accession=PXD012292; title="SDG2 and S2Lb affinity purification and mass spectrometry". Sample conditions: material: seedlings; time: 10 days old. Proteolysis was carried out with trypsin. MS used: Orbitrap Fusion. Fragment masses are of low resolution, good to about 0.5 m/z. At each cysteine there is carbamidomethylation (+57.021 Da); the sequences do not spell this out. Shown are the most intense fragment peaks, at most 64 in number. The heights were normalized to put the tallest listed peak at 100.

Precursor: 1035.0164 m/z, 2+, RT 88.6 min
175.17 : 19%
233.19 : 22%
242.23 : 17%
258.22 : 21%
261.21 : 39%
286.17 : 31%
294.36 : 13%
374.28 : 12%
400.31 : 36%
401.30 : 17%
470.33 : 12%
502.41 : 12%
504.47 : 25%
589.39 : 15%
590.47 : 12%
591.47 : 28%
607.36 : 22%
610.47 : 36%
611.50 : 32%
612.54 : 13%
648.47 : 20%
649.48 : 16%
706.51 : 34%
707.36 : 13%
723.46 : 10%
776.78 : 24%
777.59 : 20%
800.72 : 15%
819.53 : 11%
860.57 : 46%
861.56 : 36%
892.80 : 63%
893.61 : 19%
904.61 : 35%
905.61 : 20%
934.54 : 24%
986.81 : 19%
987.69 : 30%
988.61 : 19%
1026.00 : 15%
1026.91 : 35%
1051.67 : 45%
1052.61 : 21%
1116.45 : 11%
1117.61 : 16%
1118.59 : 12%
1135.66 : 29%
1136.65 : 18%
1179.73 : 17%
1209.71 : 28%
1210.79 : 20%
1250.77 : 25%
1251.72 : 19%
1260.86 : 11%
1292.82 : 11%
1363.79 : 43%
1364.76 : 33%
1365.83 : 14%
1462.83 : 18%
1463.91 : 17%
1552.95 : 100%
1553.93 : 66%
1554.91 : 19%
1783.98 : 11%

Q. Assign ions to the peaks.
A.
y1 175.17
y5 591.47
y6 706.51
y8 860.57
y9 988.61
y10 1135.66
y11 1250.77
y12 1363.79
y13 1462.83
y14++ 800.72
y16 1783.98
y16++ 892.80
b2 286.17
b4 470.33
b5 607.36
b7 819.53
b8 934.54
b10 1209.71
y4-H2O 502.41
y10-H2O 1117.61
b5-H2O 589.39
a2 258.22
precursor-H2O++ 1026.00
y6 M+1 707.36
y10-H2O M+1 1118.59
y10 M+1 1136.65
b10 M+1 1210.79
y11 M+1 1251.72
y12 M+1 1364.76
y13 M+1 1463.91

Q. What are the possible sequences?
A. (+26)-VCPSHVLDFQPGDAFVVR (90%)